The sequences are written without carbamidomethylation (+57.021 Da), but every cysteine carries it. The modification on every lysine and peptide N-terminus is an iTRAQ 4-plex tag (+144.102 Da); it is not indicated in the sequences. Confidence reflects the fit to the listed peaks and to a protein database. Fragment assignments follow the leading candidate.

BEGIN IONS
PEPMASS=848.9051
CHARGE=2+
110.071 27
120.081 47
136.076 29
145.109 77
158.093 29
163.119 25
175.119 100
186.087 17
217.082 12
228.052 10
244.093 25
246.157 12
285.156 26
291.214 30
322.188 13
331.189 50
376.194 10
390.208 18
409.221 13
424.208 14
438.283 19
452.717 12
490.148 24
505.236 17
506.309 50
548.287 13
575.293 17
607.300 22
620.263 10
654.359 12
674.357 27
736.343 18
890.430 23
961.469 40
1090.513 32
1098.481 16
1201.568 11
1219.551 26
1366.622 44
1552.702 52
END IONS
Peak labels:
  175.119 y1+ +R
  376.194 y3+ +SN
  575.293 y5+ +AQ
  674.357 y6+ +V
  890.430 y8+ +SE
  961.469 y9+ +A
  1090.513 y10+ +E
  1219.551 y11+ +E
  1366.622 y12+ +F
  331.189 b1+ +W
  607.300 b3+ +FE
  736.343 b4+ +E
  158.093 y1-NH3+
  217.082 int. SE
  120.081 immonium F
  145.109 tag ion
Peptide: WFEEASEVAQSNR
Confidence: secure, 99%
Alternatives: none found
Molecular formula: C71[13C]3H109N20[15N]O25; Precursor error: -1.1 ppm; Matched intensity: 54%; Bond coverage: 9 of 12; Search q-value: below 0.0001; Source protein: DDB1- and CUL4-associated factor 6 (Dcaf6, Q9DC22); Position in protein: 352-364; Protein's organism: Mus musculus; Residues whose order the peaks leave open: S6-E7, A9-Q10, S11-N12

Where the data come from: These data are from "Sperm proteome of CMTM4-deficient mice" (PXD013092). Origin (species): Mus musculus. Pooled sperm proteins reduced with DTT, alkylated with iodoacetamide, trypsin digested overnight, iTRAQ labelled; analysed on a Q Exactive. enzyme=trypsin. Analysis was carried out on Q Exactive.